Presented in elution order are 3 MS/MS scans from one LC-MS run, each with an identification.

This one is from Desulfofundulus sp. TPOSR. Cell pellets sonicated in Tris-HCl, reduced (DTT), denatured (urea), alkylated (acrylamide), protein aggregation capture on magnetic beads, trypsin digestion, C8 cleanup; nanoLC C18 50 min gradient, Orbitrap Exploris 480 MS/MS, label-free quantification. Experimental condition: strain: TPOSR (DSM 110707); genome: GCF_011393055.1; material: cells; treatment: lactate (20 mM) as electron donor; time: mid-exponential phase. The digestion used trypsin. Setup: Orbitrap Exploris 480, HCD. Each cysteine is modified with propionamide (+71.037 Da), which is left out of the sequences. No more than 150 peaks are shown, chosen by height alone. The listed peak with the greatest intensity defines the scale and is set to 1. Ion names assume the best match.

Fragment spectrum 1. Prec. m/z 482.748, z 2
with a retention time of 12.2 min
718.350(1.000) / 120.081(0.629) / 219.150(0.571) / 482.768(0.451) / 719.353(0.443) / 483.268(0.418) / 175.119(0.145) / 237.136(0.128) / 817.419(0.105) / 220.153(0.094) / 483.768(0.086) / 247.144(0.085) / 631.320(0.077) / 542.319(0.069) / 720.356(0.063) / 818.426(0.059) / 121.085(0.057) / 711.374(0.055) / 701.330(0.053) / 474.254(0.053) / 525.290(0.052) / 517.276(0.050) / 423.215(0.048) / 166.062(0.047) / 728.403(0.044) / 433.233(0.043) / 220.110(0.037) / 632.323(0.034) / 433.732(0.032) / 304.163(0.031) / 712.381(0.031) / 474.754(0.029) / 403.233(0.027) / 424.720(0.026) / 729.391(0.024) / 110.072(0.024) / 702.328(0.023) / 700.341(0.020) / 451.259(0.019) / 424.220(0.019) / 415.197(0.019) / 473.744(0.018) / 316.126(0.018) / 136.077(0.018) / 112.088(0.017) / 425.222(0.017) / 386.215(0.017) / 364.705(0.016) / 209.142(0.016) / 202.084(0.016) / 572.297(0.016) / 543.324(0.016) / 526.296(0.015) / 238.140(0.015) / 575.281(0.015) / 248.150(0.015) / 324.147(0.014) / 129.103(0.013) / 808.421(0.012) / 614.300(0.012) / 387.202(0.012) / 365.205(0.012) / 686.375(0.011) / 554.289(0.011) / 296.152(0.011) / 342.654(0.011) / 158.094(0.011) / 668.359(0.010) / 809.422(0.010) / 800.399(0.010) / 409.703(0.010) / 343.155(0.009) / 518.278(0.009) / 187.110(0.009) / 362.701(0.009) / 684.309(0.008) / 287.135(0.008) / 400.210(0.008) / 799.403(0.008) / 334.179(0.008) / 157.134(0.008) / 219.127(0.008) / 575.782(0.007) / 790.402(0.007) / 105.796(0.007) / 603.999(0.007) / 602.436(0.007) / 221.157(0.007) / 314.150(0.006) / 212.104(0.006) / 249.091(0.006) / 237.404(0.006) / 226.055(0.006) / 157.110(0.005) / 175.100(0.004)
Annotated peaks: y1 +R (175.119) | y2 +E (304.163) | y3 +V (403.233) | y4 +N (517.276) | y5 +N (631.320) | y6 +S (718.350) | y7 +V (817.419) | b2 +FV (247.144) | b3 +S (334.179) | y1-H2O (157.110) | y1-NH3 (158.094) | y2-NH3 (287.135) | y5-NH3 (614.300) | y6-H2O (700.341) | y6-NH3 (701.330) | y7-H2O (799.403) | y7-NH3 (800.399) | y7-H2O++ (400.210) | a2 (219.150) | p-H2O++ (473.744) | VS internal (187.110) | SN internal (202.084) | SNN internal (316.126) | VSNN internal (415.197) | immonium R-NH3 (112.088) | immonium F (120.081) | immonium F isotope (121.085) | a2 isotope (220.153) | a2 2nd isotope (221.157) | b2 isotope (248.150) | y4 isotope (518.278) | y5 isotope (632.323) | y6-NH3 isotope (702.328) | y6 isotope (719.353) | y6 2nd isotope (720.356) | y7 isotope (818.426)
Putative peptide: FVSNNVER (almost certain, 99%)
Calculated mass: 963.4774 Da
Cleavages seen: 7 of 7
Source protein: ATP-binding protein (SAMN02745219_01082, A0A1M6E0A6)

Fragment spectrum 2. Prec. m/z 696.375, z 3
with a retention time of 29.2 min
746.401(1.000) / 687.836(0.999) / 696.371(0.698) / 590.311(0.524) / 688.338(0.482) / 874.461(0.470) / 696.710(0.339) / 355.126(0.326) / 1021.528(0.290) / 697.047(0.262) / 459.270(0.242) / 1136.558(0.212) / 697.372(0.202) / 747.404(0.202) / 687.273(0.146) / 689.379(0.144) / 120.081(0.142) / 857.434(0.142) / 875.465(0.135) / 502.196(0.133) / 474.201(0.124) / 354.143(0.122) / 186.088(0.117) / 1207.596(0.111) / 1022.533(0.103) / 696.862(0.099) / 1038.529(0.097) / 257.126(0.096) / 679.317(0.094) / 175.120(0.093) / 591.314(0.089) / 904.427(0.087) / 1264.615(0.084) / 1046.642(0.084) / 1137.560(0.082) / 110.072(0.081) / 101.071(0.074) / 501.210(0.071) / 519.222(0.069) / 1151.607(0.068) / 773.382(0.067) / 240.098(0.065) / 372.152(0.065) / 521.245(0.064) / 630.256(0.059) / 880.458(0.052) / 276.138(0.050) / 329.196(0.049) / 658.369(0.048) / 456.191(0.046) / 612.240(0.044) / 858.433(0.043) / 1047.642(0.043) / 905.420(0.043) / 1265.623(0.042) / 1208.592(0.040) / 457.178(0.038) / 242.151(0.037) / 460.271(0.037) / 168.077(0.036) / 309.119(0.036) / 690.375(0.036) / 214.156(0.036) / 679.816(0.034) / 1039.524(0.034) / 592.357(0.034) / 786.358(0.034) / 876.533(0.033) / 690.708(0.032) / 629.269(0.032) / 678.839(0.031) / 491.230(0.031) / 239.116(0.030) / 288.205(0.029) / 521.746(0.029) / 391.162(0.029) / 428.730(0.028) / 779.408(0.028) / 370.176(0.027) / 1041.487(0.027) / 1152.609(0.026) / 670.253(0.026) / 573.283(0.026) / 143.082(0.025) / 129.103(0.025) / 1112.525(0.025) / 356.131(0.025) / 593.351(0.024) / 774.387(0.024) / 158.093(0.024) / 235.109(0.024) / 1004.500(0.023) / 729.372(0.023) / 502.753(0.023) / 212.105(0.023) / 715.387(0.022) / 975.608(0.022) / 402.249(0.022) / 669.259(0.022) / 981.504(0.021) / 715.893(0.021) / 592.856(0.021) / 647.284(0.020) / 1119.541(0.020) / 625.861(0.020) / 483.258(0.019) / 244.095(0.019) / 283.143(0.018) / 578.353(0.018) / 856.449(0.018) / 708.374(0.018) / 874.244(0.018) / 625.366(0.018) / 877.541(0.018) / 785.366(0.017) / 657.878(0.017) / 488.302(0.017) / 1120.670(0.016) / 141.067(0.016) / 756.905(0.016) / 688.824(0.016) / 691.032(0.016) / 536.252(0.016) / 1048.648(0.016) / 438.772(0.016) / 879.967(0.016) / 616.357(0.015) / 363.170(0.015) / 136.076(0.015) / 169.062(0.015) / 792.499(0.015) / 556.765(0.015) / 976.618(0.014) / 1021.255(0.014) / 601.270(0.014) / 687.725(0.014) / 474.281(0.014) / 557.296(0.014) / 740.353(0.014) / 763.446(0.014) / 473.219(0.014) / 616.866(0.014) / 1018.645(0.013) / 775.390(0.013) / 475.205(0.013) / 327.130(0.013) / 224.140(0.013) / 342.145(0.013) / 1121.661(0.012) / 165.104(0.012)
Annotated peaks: y1 +R (175.120) | y3 +PG (329.196) | y3++ (165.104) | y7 (773.382) | y8 +M (904.427) | y9 +H (1041.487) | y9++ (521.245) | y10 +A (1112.525) | y10++ (556.765) | b7 (763.446) | b8 +L (876.533) | b8++ (438.772) | b9 +V (975.608) | b9++ (488.302) | b10 +A (1046.642) | b11++ +H (592.357) | b12++ +M (657.878) | b13++ +D (715.387) | b16++ +TVE (879.967) | y1-NH3 (158.093) | b4-NH3++ (212.105) | b14-H2O++ (756.905) | a10 (1018.645) | immonium H (110.072) | y9++ isotope (521.746) | b11++ isotope (592.856) | b13++ isotope (715.893) | y7 isotope (774.387) | y7 2nd isotope (775.390) | b8 isotope (877.541) | b9 isotope (976.618) | b10 isotope (1047.642) | b10 2nd isotope (1048.648)
Putative peptide: GPERPLLLVAHMDTVEPGR (highly likely, 90%)
Calculated mass: 2086.0993 Da
Cleavages seen: 9 of 18
Source protein: Peptidase T-like protein (SAMN02745219_02233, A0A1M6I7I3)
Likely also present: QGADFQGVMGNIR (2+), giving b2 (186.088) | b3 (257.126) | y2 (288.205) | b4 (372.152) | y3 (402.249) | y4 (459.270) | b5 (519.222) | y5 (590.311) | b6 (647.284) | y6 (689.379) | y7 (746.401) | y8 (874.461) | y9 (1021.528) | y10 (1136.558) | y11 (1207.596) | y12 (1264.615)

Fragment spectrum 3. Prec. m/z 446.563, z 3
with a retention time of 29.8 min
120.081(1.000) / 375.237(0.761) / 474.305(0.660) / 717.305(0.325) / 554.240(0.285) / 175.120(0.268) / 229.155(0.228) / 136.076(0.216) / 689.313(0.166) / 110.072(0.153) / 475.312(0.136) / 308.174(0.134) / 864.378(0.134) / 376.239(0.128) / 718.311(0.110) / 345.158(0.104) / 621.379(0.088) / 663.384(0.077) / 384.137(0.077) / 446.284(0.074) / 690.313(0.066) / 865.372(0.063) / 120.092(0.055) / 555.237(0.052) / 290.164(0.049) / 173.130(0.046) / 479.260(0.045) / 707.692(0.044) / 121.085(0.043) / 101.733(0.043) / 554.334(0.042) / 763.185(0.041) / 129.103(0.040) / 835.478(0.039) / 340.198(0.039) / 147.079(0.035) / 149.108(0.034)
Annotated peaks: y1 +R (175.120) | y3 +SI (375.237) | y4 +V (474.305) | y5 +F (621.379) | b3 +AVH (308.174) | b5 +MD (554.240) | b6 +Y (717.305) | b7 +F (864.378) | b3-H2O (290.164) | a6 (689.313) | HMD internal (384.137) | immonium H (110.072) | immonium F (120.081) | immonium Y (136.076) | immonium F isotope (121.085) | y3 isotope (376.239) | y4 isotope (475.312) | a6 isotope (690.313) | b6 isotope (718.311)
Putative peptide: AVHMDYFVSIR (almost certain, 99%)
Calculated mass: 1336.6598 Da
Cleavages seen: 6 of 10
Source protein: Chromosome partition protein Smc (SAMN02745219_02459, A0A1M6IZG0)